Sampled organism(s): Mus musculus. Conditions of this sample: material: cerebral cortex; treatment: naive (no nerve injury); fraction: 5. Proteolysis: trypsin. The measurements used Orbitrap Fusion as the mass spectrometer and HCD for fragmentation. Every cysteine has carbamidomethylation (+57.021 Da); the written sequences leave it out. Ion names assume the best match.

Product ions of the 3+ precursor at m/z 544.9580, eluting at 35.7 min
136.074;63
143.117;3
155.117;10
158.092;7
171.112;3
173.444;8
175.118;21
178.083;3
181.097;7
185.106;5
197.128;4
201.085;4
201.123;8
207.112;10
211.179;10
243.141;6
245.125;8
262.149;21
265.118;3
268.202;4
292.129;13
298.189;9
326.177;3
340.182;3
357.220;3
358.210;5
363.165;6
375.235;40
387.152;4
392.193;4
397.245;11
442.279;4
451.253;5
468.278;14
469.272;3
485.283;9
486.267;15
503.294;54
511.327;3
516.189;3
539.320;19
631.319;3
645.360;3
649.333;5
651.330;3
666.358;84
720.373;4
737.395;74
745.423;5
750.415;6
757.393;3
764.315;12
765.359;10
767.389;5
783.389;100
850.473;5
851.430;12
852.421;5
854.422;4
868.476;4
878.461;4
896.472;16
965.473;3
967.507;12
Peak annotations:
| m/z | ion |
|---|---|
| 136.074 | imm(Y) |
| 155.117 | b1 |
| 158.092 | y1-NH3 |
| 175.118 | y1 |
| 201.085 | int. EA |
| 201.123 | int. LS |
| 243.141 | y4-H2O++ |
| 245.125 | y2-NH3 |
| 262.149 | y2 |
| 268.202 | b2 |
| 292.129 | int. YQ |
| 357.220 | y3-H2O |
| 358.210 | y3-NH3 |
| 363.165 | int. AYQ |
| 375.235 | y3 |
| 387.152 | int. AAED |
| 392.193 | b7++ |
| 397.245 | b3 |
| 451.253 | b4-NH3 |
| 468.278 | b4 |
| 485.283 | y4-H2O |
| 486.267 | y4-NH3 |
| 503.294 | y4 |
| 511.327 | a5 |
| 539.320 | b5 |
| 649.333 | y5-NH3 |
| 651.330 | b6-NH3 |
| 666.358 | y5 |
| 720.373 | y6-NH3 |
| 737.395 | y6 |
| 783.389 | b7 |
| 850.473 | y7 |
| 868.476 | a8 |
| 878.461 | b8-H2O |
| 896.472 | b8 |
| 967.507 | b9 |
Match: [Delta:H(2)C(2)]-KLEAAEDIAYQLSR
Posterior probability: 0.90
Modifications: an acetaldehyde adduct on the N-terminus
Precursor error: +0.2 ppm
Bond coverage: 12 of 13
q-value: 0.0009
Order not fixed by the main ion series: E6-D7